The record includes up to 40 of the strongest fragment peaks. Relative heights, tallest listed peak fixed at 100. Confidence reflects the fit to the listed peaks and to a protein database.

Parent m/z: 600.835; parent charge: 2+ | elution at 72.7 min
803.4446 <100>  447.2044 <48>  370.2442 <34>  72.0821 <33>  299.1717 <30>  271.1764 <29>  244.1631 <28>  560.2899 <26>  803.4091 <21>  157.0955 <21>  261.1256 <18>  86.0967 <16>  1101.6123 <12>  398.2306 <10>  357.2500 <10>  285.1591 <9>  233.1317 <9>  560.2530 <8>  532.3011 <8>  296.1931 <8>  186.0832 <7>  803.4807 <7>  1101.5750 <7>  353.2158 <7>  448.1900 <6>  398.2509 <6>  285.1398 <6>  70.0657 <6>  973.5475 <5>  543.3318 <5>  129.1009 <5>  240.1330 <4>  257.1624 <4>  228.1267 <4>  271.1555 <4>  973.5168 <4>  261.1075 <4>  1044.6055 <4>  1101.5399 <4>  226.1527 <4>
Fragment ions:
* 244.16 = y2
* 357.25 = y3
* 543.33 = y4
* 803.44 = y6
* 973.55 = y8
* 1044.61 = y9
* 1101.61 = y10
* 157.10 = b2
* 228.13 = b3
* 285.16 = b4
* 398.23 = b5
* 226.15 = y2-H2O
* 129.10 = a2
* 257.16 = a4
* 370.24 = a5
* 186.08 = GAG internal
* 233.13 = PY-CO internal
* 261.13 = PY internal
* 299.17 = GAGL internal
* 447.20 = PYW internal
* 560.29 = LPYW internal
* 70.07 = imm. P
* 72.08 = imm. V
* 86.10 = imm. L/I
Top candidate: VGAGLPYWLPK
Est. probability: 99%
PTMs: none
Monoisotopic mass: 1199.6703 Da
Bonds covered: 8 of 10
Protein: Threonine--tRNA ligase (thrS, A5VMM7)
Position in protein: 214-224
Protein's organism: Limosilactobacillus reuteri
Observed mass: 1199.655 Da
Residues whose order the peaks leave open: P6-Y7, P10-K11

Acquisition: The proteins underwent trypsin digestion. Measured on TripleTOF 5600.